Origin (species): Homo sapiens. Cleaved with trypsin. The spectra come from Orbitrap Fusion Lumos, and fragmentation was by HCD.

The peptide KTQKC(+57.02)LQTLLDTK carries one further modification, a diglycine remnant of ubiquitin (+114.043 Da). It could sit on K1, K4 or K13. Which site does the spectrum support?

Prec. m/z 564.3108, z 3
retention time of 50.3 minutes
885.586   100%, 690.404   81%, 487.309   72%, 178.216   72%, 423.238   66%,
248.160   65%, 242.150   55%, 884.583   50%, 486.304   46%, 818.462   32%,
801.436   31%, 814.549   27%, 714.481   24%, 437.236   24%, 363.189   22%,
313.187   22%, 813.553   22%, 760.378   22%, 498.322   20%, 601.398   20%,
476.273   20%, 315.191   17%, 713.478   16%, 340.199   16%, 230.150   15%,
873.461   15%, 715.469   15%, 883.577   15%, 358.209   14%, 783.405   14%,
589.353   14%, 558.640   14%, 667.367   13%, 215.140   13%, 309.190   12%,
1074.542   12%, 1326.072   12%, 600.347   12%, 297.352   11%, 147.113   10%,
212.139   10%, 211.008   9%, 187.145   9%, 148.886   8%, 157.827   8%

K4 carries the modification: KTQK(+114.04)C(+57.02)LQTLLDTK. b3 at 358.209 and y10 2+ at 667.367 can be matched with the modification on K4, but not with it on K1. Supporting ion data: y2 at 248.160, y6 at 690.404 and y7 at 818.462. Fit: K4, not K13.

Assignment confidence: 0.99
Fragment ions:
mz,ion
147.11,y1
248.16,y2
363.19,y3
476.27,y4
589.35,y5
690.40,y6
818.46,y7
667.37,y10 2+
230.15,b2
358.21,b3
600.35,b4
760.38,b5
873.46,b6
437.24,b6 2+
801.44,y7-NH3
1074.54,y9-NH3
212.14,b2-H2O
340.20,b3-H2O
558.64,prec-NH3 3+